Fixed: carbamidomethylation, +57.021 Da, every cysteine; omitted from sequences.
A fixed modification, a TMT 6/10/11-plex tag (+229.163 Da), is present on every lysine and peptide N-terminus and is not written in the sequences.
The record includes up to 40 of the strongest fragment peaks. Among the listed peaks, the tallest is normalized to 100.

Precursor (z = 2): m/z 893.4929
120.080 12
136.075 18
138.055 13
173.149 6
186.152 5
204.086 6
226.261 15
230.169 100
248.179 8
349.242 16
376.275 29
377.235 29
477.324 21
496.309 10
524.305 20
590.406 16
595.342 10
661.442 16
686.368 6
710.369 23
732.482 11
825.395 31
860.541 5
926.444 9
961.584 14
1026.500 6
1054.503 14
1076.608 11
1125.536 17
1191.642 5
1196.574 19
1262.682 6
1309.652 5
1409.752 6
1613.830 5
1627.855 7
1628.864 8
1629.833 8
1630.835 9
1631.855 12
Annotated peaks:
- 120.080: imm. F
- 230.169: tag ion
- 349.242: a1
- 376.275: y1
- 377.235: b1
- 477.324: y2
- 496.309: a2
- 524.305: b2
- 590.406: y3
- 595.342: b3
- 661.442: y4
- 710.369: b4
- 732.482: y5
- 825.395: b5
- 860.541: y6
- 926.444: b6
- 961.584: y7
- 1026.500: a7
- 1054.503: b7
- 1076.608: y8
- 1125.536: b8
- 1191.642: y9
- 1196.574: b9
- 1262.682: y10
- 1309.652: b10
- 1409.752: y11
Leading candidate: FFADDTQAALTK
Confidence: secure, 99%
Next best: -
Modifications: only the fixed ones
Error: -0.1 ppm
Intensity explained: 79%
Organism: Homo sapiens
Observed mass: 1784.971 Da
Order taken from the database: none

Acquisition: The material is from Homo sapiens. Sample conditions: strain: SaOS-2; material: osteosarcoma cells; tmt mix: MST4 overexpression and empty vector control, three replicates each. The protein sample was treated with trypsin for digestion. Fragmentation by HCD; spectra measured on Orbitrap Fusion.